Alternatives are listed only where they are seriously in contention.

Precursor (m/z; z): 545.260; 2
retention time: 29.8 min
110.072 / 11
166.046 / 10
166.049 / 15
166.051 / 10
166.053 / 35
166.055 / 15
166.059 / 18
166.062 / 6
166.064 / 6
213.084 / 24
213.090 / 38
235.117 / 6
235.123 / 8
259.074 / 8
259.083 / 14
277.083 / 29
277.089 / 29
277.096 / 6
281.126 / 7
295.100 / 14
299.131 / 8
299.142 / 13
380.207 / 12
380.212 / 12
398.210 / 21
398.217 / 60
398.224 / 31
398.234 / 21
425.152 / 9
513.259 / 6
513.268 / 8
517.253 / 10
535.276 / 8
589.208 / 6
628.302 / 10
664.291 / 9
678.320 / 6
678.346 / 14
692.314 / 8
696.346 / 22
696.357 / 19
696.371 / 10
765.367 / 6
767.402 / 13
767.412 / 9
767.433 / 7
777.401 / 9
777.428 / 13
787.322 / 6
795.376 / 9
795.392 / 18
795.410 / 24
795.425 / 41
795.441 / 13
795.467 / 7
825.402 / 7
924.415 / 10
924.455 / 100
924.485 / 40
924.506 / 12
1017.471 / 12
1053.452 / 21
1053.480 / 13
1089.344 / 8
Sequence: LFHPSNVEM[Oxidation] - likely, 80%
Observed mass: 1088.505 Da
Marked peaks: 166.053: y1 +M[Oxidation], 398.217: b3 +LFH, 696.346: b6 +PSN, 795.410: b7 +V, 398.210: b7++, 924.455: b8 +E, 277.083: y2-H2O, 380.207: b3-H2O, 777.401: b7-H2O, 110.072: H immonium

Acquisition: The sample comes from Homo sapiens. Sample details: strain: LCL 721.220; material: B-lymphoblast cell line; genotype: HLA-B*44:02 with tapasin; extract: MHC class I immunoaffinity purified peptides, acid eluted; fraction: 5. Digestion protocol: none (no protease). Acquisition instrument: TripleTOF 5600.